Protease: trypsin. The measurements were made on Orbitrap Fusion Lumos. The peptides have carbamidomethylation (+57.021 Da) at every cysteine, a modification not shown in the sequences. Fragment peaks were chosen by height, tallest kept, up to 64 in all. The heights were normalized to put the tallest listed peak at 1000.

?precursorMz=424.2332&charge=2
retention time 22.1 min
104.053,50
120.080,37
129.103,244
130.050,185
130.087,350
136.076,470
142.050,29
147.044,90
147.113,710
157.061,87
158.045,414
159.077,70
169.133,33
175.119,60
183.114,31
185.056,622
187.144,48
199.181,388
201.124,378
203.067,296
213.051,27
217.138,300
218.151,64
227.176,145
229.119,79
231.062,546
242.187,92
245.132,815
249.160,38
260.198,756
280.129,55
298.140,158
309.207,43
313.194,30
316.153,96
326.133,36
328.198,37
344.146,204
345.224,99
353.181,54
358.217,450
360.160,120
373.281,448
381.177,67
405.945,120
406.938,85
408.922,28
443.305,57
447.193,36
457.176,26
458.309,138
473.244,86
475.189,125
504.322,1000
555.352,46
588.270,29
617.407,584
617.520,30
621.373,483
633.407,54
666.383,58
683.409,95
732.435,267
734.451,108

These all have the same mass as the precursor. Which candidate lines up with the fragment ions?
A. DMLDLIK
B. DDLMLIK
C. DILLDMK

DDLMLIK, candidate B. Matched b and y fragment ions: 7 for A, 11 for B and 3 for C.

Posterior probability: 99%
Peak assignments:
y4: 504.322
int(LM): 245.132
y2: 260.198
y1: 147.113
y5: 617.407
b2: 231.062
int(LML): 358.217
y3: 373.281
int(LI-CO): 199.181
int(DL-CO): 201.124
y1-NH3: 130.087
int(LM-CO): 217.138
a2: 203.067
y6: 732.435
y1-H2O: 129.103
b3: 344.146
int(LI): 227.176
b4: 475.189
int(DLM): 360.160
a3: 316.153
y2-H2O: 242.187
int(DLML): 473.244
int(DL): 229.119
immonium M: 104.053
y5++: 309.207
b3-H2O: 326.133
a4: 447.193
b5: 588.270
b2-H2O: 213.051
b4-H2O: 457.176